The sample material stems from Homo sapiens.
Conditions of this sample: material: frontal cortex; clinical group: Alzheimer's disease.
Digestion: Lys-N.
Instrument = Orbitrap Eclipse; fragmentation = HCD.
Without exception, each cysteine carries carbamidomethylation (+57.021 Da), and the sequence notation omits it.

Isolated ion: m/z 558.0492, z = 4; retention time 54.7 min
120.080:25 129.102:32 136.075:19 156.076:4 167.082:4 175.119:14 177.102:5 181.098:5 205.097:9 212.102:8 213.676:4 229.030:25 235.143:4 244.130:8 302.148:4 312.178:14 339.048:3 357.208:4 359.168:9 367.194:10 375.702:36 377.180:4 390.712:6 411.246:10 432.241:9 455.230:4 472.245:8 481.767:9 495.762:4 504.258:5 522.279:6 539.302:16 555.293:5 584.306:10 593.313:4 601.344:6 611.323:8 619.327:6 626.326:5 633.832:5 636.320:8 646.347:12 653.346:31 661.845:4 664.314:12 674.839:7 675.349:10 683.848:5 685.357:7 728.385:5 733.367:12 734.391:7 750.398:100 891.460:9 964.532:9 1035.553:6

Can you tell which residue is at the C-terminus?
Arginine, i.e. R.

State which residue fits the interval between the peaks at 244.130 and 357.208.
The gap comes to 113.078. The residue that fits is leucine or isoleucine (L/I), residue mass 113.084.

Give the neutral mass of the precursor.
The value is 2228.168 Da, the product of (m/z − 1.00728) and 4.

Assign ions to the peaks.
mz,ion
175.119,y1
312.178,y2
411.246,y3
539.302,y4
653.346,y5
750.398,y6
375.702,y6²⁺
432.241,y7²⁺
964.532,y8
1035.553,y9
244.130,b2
357.208,b3
472.245,b4
728.385,b6
891.460,b7
495.762,b8²⁺
683.848,b12²⁺
522.279,y4-NH3
636.320,y5-NH3
733.367,y6-NH3
367.194,y6-NH3²⁺
611.323,y11-H2O²⁺
674.839,b12-H2O²⁺
675.349,b12-NH3²⁺
177.102,internal GF-CO
205.097,internal GF
212.102,internal PN
377.180,internal GFAT
120.080,Imm-F
136.075,Imm-Y

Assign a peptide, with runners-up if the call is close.
* KDIDKQYVGFATLPNQVHR, 99%